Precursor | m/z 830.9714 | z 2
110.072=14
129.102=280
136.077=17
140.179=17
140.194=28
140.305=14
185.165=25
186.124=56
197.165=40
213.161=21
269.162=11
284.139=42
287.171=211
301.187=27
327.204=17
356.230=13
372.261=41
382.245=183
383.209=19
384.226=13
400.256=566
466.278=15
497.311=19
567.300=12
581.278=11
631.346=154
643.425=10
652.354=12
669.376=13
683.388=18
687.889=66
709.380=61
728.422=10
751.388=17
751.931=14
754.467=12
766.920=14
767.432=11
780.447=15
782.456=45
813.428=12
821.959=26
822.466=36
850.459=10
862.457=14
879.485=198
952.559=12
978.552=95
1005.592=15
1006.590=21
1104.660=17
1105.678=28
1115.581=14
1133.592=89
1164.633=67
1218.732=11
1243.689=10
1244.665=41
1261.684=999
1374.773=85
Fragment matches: 466.278 [y3 +YRK]; 652.354 [y4 +W]; 709.380 [y5 +G]; 822.466 [y6 +I]; 879.485 [y7 +G]; 978.552 [y8 +V]; 1164.633 [y9 +W]; 1261.684 [y10 +P]; 631.346 [y10^2+]; 1374.773 [y11 +L]; 687.889 [y11^2+]; 751.931 [y12^2+ +K]; 780.447 [y13^2+ +G]; 287.171 [b3 +TGK]; 400.256 [b4 +L]; 497.311 [b5 +P]; 683.388 [b6 +W]; 782.456 [b7 +V]; 952.559 [b9 +GI]; 129.102 [y1-18]; 862.457 [y7-17]; 1244.665 [y10-17]; 269.162 [b3-18]; 382.245 [b4-18]; 372.261 [a4]; 821.959 [precursor-18^2+]; 186.124 [int(GK)]; 284.139 [int(PW)]; 327.204 [int(VGIG)]; 383.209 [int(PWV)]; 136.077 [Imm-Y]
Proposed sequence: TGKLPWVGIGWYRK, 0.99
PTMs: none | Theoretical neutral mass: 1659.9249 Da | Precursor error: +2.0 ppm | Explained intensity: 86% | Bond coverage: 11 of 13 | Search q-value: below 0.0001 | Protein: Glycoside hydrolase family 2 sugar binding (Amuc_0290, B2UMS6) | Location: 234-247 | Taxon: Akkermansia muciniphila | Residues whose order the peaks leave open: Y12-K14

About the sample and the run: The sample was taken from Akkermansia muciniphila ATCC BAA-835. Sample conditions: strain: MucT (ATCC BAA-835); material: cells; medium: basal medium; treatment: vehicle control; time: 21 h. The proteins had been digested by trypsin. Spectra were recorded on Orbitrap Exploris 480 using HCD fragmentation.